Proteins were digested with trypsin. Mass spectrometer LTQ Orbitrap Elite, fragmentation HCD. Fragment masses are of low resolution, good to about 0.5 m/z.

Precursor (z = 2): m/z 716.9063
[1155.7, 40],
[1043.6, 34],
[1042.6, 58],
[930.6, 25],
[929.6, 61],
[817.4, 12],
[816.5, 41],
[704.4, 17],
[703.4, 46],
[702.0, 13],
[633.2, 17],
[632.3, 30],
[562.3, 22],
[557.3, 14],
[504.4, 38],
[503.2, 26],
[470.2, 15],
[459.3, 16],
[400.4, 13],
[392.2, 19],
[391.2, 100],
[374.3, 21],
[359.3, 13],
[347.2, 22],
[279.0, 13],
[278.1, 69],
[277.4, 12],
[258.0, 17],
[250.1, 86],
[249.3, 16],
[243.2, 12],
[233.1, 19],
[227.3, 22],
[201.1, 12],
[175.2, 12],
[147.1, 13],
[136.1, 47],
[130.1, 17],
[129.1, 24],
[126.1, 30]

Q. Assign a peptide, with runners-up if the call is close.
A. NYIIILAEGVAEK, very strong, 99%

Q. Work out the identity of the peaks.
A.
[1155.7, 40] y11,
[1043.6, 34] y10 isotope,
[1042.6, 58] y10,
[930.6, 25] b8,
[929.6, 61] y9,
[817.4, 12] y8 isotope,
[816.5, 41] y8,
[704.4, 17] y7 isotope,
[703.4, 46] y7,
[702.0, 13] ?,
[633.2, 17] ?,
[632.3, 30] y6,
[562.3, 22] ?,
[557.3, 14] ?,
[504.4, 38] b4,
[503.2, 26] y5,
[470.2, 15] ?,
[459.3, 16] ?,
[400.4, 13] ?,
[392.2, 19] b3 isotope,
[391.2, 100] b3,
[374.3, 21] b3-NH3,
[359.3, 13] ?,
[347.2, 22] y3,
[279.0, 13] ?,
[278.1, 69] b2,
[277.4, 12] ?,
[258.0, 17] ?,
[250.1, 86] a2,
[249.3, 16] ?,
[243.2, 12] ?,
[233.1, 19] ?,
[227.3, 22] ?,
[201.1, 12] ?,
[175.2, 12] ?,
[147.1, 13] y1,
[136.1, 47] Y immonium,
[130.1, 17] ?,
[129.1, 24] y1-H2O,
[126.1, 30] ?

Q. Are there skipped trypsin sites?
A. Zero missed sites.

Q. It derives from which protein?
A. ATP-dependent 6-phosphofructokinase (pfkA, B8I6U8, Ruminiclostridium cellulolyticum), residues 219 to 231.

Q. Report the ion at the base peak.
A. The ion observed at m/z 391.2 is b3. It represents the first 3 residues (NYI), charge 1+.